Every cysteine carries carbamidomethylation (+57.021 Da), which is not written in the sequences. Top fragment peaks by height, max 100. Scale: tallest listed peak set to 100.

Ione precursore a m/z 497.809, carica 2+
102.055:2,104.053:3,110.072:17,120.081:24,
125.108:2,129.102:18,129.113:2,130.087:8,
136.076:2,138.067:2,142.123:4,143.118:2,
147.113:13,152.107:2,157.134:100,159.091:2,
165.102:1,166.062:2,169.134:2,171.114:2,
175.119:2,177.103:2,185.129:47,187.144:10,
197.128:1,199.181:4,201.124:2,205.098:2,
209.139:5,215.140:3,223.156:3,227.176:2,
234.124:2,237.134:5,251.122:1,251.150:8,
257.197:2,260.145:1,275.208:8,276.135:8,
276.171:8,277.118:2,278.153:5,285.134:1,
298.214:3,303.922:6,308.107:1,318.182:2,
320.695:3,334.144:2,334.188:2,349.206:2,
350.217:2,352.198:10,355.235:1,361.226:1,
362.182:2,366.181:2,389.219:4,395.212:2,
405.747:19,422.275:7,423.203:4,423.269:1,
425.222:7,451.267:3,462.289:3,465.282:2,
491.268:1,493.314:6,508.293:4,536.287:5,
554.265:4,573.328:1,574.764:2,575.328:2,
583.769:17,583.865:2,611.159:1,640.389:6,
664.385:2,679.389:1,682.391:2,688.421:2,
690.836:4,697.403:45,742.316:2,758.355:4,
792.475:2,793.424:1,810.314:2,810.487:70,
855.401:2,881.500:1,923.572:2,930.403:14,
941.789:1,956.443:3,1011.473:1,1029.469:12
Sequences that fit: {"AILGFAFKK": 0.99}
Modified residues: none
Calculated monoisotopic mass: 993.6011 Da
Matched intensity: 64%
Bonds covered: 8 of 8
Protein match: UDP-glucose 6-dehydrogenase (Ugdh, O70475)
Residues: 332-340
Taxon: Mus musculus
Measured neutral mass: 993.603 Da
Peptide ends: one end was not made by the enzyme
Fragment assignments:
147.113	y1
275.208	y2
422.275	y3
493.314	y4
320.695	y5++
697.403	y6
349.206	y6++
810.487	y7
405.747	y7++
923.572	y8
462.289	y8++
185.129	b2
298.214	b3
355.235	b4
129.102	y1-H2O
130.087	y1-NH3
257.197	y2-H2O
157.134	a2
143.118	internal-LG-CO
171.114	internal-LG
177.103	internal-GF-CO
199.181	internal-IL-CO
205.098	internal-GF
227.176	internal-IL
276.135	internal-GFA
276.171	internal-FK
318.182	internal-LGF
366.181	internal-FAF
389.219	internal-LGFA
423.203	internal-GFAF
120.081	immonium F

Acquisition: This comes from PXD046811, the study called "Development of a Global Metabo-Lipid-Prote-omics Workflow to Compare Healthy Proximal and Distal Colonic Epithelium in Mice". Sample origin: Mus musculus. Sample conditions: genotype: wild type; health: healthy. Peptides were generated by digestion with trypsin. Peptides were fragmented with HCD and the spectra were recorded on Q Exactive HF-X.